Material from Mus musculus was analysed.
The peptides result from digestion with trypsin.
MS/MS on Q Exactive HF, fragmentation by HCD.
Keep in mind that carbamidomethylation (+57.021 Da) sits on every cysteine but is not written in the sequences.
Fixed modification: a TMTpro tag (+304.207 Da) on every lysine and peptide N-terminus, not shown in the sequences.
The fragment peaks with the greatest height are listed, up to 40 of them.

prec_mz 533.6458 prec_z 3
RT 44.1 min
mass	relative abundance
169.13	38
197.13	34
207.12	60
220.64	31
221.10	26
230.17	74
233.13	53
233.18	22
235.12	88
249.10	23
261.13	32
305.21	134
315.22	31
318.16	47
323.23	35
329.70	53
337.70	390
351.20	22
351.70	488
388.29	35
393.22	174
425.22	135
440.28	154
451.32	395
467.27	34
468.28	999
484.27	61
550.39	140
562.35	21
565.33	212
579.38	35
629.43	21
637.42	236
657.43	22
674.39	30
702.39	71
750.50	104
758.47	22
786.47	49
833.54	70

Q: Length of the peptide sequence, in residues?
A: A total of 8 residues.

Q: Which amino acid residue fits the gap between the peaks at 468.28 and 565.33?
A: Measured gap 97.05 versus residue mass 97.05: a match to proline (P).

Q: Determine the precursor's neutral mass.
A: 1597.916 Da, i.e. (m/z − 1.00728) × 3.

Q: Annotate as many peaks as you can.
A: 207.12 is PH-CO internal, 233.13 is M(ox)L-CO internal, 235.12 is PH internal, 261.13 is M(ox)L internal, 305.21 is cleaved tag, 351.70 is b3 2+, 425.22 is b4 2+, 440.28 is a1, 451.32 is y1, 468.28 is b1, 550.39 is y2, 565.33 is b2, 637.42 is y3, 674.39 is a3, 702.39 is b3, 750.50 is y4, 833.54 is y5-CH4SO

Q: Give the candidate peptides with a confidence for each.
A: YPHM(ox)LSVK (confidence 99%)

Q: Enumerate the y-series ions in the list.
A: y1, y2, y3 and y4.

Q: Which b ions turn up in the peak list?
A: b1, b2, b3 and b4.

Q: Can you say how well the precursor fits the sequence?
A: Referenced to the computed m/z of 533.6455, the error is +0.5 ppm.